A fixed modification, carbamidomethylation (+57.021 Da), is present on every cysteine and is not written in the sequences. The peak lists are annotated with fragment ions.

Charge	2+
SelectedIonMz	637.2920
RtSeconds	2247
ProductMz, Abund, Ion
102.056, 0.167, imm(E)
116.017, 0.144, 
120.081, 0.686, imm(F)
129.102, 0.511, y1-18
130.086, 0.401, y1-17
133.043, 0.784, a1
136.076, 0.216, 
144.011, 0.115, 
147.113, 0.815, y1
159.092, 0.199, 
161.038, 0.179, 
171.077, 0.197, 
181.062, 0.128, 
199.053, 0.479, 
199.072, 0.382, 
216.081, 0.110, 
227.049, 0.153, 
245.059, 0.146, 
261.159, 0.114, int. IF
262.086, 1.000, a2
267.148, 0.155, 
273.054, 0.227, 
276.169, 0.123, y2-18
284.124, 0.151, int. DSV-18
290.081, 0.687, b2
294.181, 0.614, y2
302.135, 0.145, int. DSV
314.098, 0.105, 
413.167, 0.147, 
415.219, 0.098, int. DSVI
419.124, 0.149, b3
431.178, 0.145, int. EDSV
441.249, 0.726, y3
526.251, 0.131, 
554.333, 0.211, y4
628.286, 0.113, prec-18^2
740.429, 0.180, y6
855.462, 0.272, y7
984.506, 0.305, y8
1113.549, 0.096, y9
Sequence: CEEDSVIFFK (prob. 0.99)
Modified residues: only the fixed ones
Elemental formula: C57H84N12O19S
Theoretical neutral mass: 1272.5696 Da
Precursor mass error: -0.2 ppm
Intensity explained: 73%
Cleavages seen: 8 of 9
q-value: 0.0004
Protein match: Hemopexin (hpxa, A0A1S3PQV6)
Residues: 167-176
Protein's organism: Salmo salar
Stretches of unproven order: S5-V6

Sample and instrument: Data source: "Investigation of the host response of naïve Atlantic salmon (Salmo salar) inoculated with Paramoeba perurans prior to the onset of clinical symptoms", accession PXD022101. The analysed material came from Salmo salar. The sample: material: blood serum. Protease: trypsin. Mass spectrometer: Q Exactive. Fragmentation method: HCD.